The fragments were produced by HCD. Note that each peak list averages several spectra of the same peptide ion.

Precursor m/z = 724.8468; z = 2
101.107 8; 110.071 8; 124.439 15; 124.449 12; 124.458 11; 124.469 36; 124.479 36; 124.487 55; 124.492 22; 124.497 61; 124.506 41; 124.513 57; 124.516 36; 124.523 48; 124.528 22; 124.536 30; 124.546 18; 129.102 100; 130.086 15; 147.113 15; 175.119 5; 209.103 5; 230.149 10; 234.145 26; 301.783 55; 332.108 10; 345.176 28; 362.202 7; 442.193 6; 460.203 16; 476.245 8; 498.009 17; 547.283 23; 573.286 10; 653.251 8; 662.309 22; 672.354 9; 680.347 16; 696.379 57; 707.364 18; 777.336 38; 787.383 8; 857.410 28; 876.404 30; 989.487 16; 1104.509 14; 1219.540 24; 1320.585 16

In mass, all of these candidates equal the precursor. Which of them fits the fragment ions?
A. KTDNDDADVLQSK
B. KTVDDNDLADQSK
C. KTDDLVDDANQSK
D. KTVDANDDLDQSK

C

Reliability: near certain, 99%
Peaks accounted for: a1 101.107; y1-H2O 129.102; y1-NH3 130.086; y1 147.113; b2 230.149; y2 234.145; int TDD 332.108; b3 345.176; y3 362.202; b4-H2O 442.193; b4 460.203; y4 476.245; y5 547.283; b5 573.286; y6 662.309; b6 672.354; y7 777.336; b7 787.383; y8 876.404; y9 989.487; y10 1104.509; y11 1219.540; y12 1320.585